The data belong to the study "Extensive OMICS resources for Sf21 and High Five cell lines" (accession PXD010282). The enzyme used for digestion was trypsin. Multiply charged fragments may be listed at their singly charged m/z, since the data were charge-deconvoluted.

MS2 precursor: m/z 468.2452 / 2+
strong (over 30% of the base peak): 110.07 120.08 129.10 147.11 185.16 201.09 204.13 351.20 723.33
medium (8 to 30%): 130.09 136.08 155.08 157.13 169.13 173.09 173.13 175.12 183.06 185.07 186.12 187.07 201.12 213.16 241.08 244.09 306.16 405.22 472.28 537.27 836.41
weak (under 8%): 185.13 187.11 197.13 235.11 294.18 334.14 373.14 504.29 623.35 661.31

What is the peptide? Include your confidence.
VLGEGEFGK
Posterior probability: 99%

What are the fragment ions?
185.16 a2, 723.33 y7, 351.20 y3, 129.10 y1-H2O, 120.08 Imm-F, 147.11 y1, 204.13 y2, 537.27 y5, 130.09 y1-NH3, 213.16 b2, 187.07 GE internal, 836.41 y8, 244.09 GEG internal, 186.12 y2-H2O, 373.14 GEGE internal, 187.11 y2-NH3, 334.14 GEF internal

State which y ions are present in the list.
y1, y2, y3, y5, y7 and y8.

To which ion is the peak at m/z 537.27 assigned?
For m/z 537.27, the assignment is y5: the last 5 residues (GEFGK), charge 1+.

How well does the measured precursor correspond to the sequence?
Calculation gives m/z 468.2453, hence an error of -0.2 ppm.